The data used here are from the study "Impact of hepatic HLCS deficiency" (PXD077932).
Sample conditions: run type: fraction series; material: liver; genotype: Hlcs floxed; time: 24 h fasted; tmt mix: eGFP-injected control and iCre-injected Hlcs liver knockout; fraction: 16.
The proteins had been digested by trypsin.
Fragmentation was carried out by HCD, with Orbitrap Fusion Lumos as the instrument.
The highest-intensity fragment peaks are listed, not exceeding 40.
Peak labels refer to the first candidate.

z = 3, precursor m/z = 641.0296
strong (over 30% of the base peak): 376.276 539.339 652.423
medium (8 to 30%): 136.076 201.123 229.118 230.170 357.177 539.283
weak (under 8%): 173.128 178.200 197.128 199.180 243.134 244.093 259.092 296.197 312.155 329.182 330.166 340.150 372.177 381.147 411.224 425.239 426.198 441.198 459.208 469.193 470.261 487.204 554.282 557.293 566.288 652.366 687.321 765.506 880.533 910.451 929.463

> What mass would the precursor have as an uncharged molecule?
By the relation M = (m/z − 1.00728) × 3, M is 1920.067 Da.

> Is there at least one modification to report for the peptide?
Yes. Modification(s): a TMT 6/10/11-plex tag on K14.

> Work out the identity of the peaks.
{"136.076": "immonium Y", "201.123": "a2", "229.118": "b2", "230.170": "cleaved tag", "243.134": "internal-IE", "244.093": "internal-DQ", "259.092": "internal-EE", "312.155": "internal-SIE-18", "329.182": "a3", "330.166": "internal-SIE", "340.150": "b3-17", "357.177": "b3", "372.177": "internal-IEE", "376.276": "y1", "459.208": "internal-SIEE", "470.261": "b4", "487.204": "internal-EELD", "539.283": "b5-18", "539.339": "y2", "557.293": "b5", "652.366": "b6-18", "652.423": "y3", "765.506": "y4", "880.533": "y5", "910.451": "b8-18"}

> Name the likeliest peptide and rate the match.
IDQISIEELDIIYK[TMT6plex] - 0.99

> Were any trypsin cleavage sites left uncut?
Count: 0.